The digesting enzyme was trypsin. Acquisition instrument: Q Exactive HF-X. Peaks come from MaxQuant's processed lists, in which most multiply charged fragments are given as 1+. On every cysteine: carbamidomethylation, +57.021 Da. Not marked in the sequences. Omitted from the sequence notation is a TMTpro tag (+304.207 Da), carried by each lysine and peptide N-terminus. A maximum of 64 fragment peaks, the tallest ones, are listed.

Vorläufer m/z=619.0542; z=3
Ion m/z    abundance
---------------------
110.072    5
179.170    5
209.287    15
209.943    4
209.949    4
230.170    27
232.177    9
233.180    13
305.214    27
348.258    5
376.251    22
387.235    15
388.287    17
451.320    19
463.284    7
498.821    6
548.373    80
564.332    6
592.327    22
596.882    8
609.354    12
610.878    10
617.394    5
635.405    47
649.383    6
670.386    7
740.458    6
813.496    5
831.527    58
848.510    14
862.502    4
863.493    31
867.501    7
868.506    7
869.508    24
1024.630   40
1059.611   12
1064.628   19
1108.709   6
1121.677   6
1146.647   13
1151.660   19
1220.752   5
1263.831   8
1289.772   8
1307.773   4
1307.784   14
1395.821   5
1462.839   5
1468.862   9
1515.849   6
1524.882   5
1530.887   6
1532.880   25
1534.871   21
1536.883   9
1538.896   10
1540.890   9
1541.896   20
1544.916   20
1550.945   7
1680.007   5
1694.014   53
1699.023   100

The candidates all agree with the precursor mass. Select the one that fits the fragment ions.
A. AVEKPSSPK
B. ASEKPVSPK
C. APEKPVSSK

(B)
Matched b and y ions per candidate: 8 for A, 14 for B and 3 for C.

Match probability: 99%
Peak labels:
  305.21 intact tag
  348.26 a1
  376.25 b1
  451.32 y1
  463.28 b2
  548.37 y2
  564.33 a3
  592.33 b3
  610.88 b6++
  617.39 y3-H2O
  635.41 y3
  649.38 int(SEK)
  740.46 y8++
  831.53 y5
  1024.63 b4
  1121.68 b5
  1220.75 b6
  1263.83 y6
  1289.77 b7-H2O
  1307.78 b7